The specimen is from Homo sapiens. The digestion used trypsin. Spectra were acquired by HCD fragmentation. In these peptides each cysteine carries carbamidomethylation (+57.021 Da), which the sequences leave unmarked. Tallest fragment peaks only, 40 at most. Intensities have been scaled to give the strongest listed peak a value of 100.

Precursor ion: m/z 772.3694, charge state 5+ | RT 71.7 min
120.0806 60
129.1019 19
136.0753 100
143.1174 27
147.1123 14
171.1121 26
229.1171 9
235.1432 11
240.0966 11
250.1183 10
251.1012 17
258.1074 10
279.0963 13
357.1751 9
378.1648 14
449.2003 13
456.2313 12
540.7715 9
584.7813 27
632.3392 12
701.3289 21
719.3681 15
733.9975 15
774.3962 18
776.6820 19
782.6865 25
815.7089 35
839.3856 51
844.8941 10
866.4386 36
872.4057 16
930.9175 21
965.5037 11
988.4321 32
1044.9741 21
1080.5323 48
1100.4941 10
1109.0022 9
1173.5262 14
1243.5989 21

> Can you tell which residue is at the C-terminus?
K, lysine.

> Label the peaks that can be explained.
y1 (147.1123), y7 (774.3962), y8++ (456.2313), y11++ (584.7813), y15++ (844.8941), y17++ (930.9175), y18++ (988.4321), y19++ (1044.9741), y20++ (1109.0022), y21++ (1173.5262), y21+++ (782.6865), y22+++ (815.7089), y23+++ (839.3856), y24+++ (872.4057), b5 (632.3392), b6 (719.3681), b7 (866.4386), b8 (965.5037), b9 (1080.5323), b9++ (540.7715), b10 (1243.5989), y1-H2O (129.1019), y20-NH3++ (1100.4941), int(VA-CO) (143.1174), int(VA) (171.1121), int(VE) (229.1171), int(EQ-H2O) (240.0966), int(DY-CO) (251.1012), int(EQ) (258.1074), int(DY) (279.0963), int(VEQ) (357.1751), int(VDY) (378.1648), int(SFVD) (449.2003), immonium F (120.0806), immonium Y (136.0753)

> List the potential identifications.
KNIFESFVDYVAVEQLDGDNKYDAGEHGLQEAEK
Reliability: almost certain